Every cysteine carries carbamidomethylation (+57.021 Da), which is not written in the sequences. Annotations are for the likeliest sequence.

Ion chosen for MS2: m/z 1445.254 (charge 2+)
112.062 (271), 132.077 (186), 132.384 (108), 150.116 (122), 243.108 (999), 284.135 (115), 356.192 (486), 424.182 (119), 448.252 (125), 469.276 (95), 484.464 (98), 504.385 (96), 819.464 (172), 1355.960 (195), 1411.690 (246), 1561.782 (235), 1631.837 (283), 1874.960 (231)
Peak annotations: 819.464 (y7), 1631.837 (y15), 243.108 (b2), 356.192 (b3), 469.276 (b4)
Assignment: NQILTQSGTAMLAQANQATQSVMTLLR (tentative, 60%)
Precursor neutral mass: 2888.493 Da

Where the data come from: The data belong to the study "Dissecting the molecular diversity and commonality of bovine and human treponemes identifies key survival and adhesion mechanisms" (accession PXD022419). Sample conditions: organism: Treponema pedis; material: cell pellet. Proteins were digested with trypsin. The mass spectrometer was Q Exactive.